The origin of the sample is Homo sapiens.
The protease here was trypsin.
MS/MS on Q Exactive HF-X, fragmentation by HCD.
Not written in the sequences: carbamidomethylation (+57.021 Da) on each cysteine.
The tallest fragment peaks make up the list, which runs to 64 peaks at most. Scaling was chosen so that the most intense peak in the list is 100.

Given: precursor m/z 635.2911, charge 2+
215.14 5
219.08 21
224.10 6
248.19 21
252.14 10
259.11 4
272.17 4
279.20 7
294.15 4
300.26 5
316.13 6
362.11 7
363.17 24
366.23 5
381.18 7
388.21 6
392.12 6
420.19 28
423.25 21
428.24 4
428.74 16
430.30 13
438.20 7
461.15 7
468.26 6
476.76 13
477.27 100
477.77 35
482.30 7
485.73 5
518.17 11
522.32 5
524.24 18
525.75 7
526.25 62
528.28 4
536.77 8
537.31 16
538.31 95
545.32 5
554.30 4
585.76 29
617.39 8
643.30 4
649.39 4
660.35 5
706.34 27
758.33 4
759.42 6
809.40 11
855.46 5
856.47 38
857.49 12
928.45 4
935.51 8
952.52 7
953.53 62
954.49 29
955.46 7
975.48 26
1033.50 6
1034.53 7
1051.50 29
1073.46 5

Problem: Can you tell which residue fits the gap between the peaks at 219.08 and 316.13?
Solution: The separation is 97.05, consistent with proline (P) at residue mass 97.05.

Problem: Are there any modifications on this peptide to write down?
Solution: Yes. Modification list: oxidation on M1, phosphorylation on S9 and a SILAC label on K11.

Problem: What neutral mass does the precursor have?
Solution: 1268.568 Da, which is the difference m/z − 1.00728 multiplied by 2.

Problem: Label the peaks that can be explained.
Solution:
248.19 → y2
528.28 → y4
643.30 → y5
758.33 → y6
1051.50 → y9
526.25 → y9 2+
219.08 → b2
316.13 → b3
430.30 → y4-H3PO4
545.32 → y5-H3PO4
660.35 → y6-H3PO4
759.42 → y7-H3PO4
856.47 → y8-H3PO4
428.74 → y8-H3PO4 2+
953.53 → y9-H3PO4
1033.50 → y9-H2O
477.27 → y9-H3PO4 2+
252.14 → b3-CH4SO
524.24 → PPVDD internal

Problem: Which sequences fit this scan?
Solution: M(+15.99)APPVDDLS(+79.97)PK(+4.03)
Reliability: almost certain, 99%

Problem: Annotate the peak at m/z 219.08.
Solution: Peak at m/z 219.08, assigned b2: the first 2 residues (MA), charge 1+.

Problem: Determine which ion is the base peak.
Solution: Assignment for m/z 477.27: y9-H3PO4 2+, i.e. the last 9 residues (PPVDDLSPK), charge 2+ after loss of phosphoric acid.

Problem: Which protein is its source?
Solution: PHD finger protein 3 (PHF3, Q92576), residues 1125 to 1135.